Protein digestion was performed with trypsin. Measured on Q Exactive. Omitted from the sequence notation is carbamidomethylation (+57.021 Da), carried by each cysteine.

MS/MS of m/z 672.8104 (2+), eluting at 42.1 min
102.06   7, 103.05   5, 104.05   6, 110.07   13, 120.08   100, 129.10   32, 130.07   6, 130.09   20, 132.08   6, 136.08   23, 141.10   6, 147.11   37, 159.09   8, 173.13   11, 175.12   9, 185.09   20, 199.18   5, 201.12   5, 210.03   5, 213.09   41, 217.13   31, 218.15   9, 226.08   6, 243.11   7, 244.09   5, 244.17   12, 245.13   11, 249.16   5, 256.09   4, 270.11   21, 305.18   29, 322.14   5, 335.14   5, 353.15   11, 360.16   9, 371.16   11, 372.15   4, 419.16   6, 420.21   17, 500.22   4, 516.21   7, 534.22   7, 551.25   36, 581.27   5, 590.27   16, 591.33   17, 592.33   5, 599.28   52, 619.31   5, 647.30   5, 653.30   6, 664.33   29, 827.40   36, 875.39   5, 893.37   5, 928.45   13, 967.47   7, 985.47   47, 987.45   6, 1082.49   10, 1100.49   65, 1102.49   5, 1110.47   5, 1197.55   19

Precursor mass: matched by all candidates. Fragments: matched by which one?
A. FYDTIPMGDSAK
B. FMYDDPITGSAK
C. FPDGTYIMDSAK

Answer: C
Matched b and y ions: 6 for A, 5 for B and 14 for C.

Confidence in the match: high, 99%
Matched peaks: imm M 104.05, imm F 120.08, y1-H2O 129.10, y1-NH3 130.09, imm Y 136.08, y1 147.11, PD-CO internal 185.09, y2-NH3 201.12, PD internal 213.09, a2 217.13, y2 218.15, b2 245.13, PDG internal 270.11, y3 305.18, GTY internal 322.14, b3 360.16, PDGT internal 371.16, y4 420.21, b5-H2O 500.22, y5-NH3 534.22, y5 551.25, y11-H2O(2+) 590.27, y11(2+) 599.28, y6 664.33, y7 827.40, y8 928.45, y9 985.47, y10-H2O 1082.49, y10 1100.49, y11 1197.55